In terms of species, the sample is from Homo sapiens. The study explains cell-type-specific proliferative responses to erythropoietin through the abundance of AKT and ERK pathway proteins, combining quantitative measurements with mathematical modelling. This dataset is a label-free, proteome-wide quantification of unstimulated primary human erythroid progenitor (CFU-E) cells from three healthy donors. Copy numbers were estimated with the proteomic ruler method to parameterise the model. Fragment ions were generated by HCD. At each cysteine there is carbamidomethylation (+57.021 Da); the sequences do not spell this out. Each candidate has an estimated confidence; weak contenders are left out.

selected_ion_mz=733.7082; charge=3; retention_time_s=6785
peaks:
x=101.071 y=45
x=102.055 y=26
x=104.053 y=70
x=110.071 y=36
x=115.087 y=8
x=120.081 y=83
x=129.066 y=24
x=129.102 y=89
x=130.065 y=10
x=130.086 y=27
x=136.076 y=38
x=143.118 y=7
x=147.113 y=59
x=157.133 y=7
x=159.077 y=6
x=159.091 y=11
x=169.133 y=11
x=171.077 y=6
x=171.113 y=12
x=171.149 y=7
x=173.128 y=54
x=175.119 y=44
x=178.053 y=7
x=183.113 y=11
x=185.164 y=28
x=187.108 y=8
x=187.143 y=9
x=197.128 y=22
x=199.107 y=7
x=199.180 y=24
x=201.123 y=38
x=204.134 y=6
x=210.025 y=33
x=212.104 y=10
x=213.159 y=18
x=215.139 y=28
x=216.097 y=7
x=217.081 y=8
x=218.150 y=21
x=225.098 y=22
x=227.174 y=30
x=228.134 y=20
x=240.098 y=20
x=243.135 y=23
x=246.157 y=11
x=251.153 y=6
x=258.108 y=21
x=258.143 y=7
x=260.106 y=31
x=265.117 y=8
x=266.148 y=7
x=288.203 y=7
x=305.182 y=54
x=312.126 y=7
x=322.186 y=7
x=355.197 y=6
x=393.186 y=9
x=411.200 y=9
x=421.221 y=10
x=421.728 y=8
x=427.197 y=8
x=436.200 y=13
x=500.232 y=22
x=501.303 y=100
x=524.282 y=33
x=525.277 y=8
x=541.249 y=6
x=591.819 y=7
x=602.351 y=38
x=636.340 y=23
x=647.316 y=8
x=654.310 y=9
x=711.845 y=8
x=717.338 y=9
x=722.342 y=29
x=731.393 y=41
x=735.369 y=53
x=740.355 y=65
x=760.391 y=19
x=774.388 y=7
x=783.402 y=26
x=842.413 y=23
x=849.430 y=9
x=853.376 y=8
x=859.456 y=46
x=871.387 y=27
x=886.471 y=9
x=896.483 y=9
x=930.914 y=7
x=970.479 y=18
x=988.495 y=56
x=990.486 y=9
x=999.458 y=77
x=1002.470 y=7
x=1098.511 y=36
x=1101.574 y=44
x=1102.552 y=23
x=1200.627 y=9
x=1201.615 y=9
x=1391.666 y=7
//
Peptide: SHSVLSEMQVIEQETPVSAK
Confidence: high, 99%
Error: +6.3 ppm; Intensity explained: 67%; Backbone bonds with an ion: 16 of 19; Source protein: ADP-ribosylation factor GTPase-activating protein 2 (ARFGAP2, Q8N6H7); Protein positions: 317-336; Species: Homo sapiens; Order not shown by the fragments: S1-H2, S6-E7, P16-V17
What each peak is: 501.30 y_5, 129.10 y_1-H2O, 999.46 b_9, 104.05 imm M, 740.36 b_7, 147.11 y_1, 988.50 y_9, 305.18 y_3, 859.46 y_8, 101.07 imm Q, 1101.57 y_10, 731.39 y_7, 602.35 y_6, 201.12 y_2-NH3, 110.07 imm H, 1098.51 b_10, 524.28 b_5, 260.11 internal MQ, 722.34 b_7-H2O, 215.14 internal IE-CO, 185.16 internal VL-CO, 871.39 b_8, 130.09 y_1-NH3, 102.06 imm E, 842.41 y_8-NH3, 243.14 internal IE, 225.10 b_2, 500.23 b_9^2, 197.13 internal PV, 218.15 y_2, 258.11 internal EQ, 240.10 internal EQ-H2O, 228.13 internal QV, 970.48 y_9-H2O, 213.16 internal VL, 436.20 b_8^2, 171.11 internal TP-CO, 169.13 internal PV-CO, 421.22 y_8-H2O^2, 411.20 b_4, 393.19 b_4-H2O, 853.38 b_8-H2O, 217.08 internal SE, 187.11 internal SV, 427.20 b_8-H2O^2, 312.13 b_3, 199.11 internal TP, 591.82 y_11-H2O^2, 258.14 internal VSA, 541.25 b_10-NH3^2, 251.15 y_5^2, 355.20 internal PVSA, 159.08 internal SA